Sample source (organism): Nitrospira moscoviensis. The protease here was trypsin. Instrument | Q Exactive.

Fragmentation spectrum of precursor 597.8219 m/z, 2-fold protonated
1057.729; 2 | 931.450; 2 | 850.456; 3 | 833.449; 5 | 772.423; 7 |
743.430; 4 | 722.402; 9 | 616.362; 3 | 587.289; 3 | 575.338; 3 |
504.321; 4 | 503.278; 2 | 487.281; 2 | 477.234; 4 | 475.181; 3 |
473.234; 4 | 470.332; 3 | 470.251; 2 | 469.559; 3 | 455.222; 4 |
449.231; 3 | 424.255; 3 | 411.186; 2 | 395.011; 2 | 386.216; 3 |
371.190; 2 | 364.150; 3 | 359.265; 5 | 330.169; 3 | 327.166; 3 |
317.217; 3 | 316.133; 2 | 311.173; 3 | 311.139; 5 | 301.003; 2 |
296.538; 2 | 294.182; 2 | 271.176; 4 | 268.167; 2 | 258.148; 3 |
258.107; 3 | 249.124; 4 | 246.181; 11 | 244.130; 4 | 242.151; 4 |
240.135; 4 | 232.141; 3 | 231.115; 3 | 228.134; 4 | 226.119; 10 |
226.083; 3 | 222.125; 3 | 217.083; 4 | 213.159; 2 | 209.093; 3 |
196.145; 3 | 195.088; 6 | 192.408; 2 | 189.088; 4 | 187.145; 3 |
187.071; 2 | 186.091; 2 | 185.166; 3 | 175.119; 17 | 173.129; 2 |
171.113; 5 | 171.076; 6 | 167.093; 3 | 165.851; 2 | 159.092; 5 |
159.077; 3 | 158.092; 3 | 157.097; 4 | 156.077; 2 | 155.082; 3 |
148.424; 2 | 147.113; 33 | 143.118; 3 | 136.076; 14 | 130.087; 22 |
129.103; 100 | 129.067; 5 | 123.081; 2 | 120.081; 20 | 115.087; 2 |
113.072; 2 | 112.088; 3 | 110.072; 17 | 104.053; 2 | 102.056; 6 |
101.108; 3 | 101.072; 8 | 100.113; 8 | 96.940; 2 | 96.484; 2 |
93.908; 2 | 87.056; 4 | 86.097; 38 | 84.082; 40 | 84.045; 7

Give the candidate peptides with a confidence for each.
#1 TDKQFTDLVK (99%)

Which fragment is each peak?
129.103 y1-H2O | 84.082 K-NH3 immonium | 86.097 L/I immonium | 147.113 y1 | 130.087 y1-NH3 | 120.081 F immonium | 246.181 y2 | 722.402 y6 | 101.072 Q immonium | 84.045 Q-NH3 immonium | 359.265 y3 | 833.449 y7-NH3 | 473.234 b4 | 477.234 int. FTDL | 217.083 b2 | 455.222 b4-H2O | 189.088 a2 | 101.108 K immonium | 327.166 b3-H2O | 364.150 int. FTD | 575.338 y5 | 850.456 y7 | 931.450 b8-H2O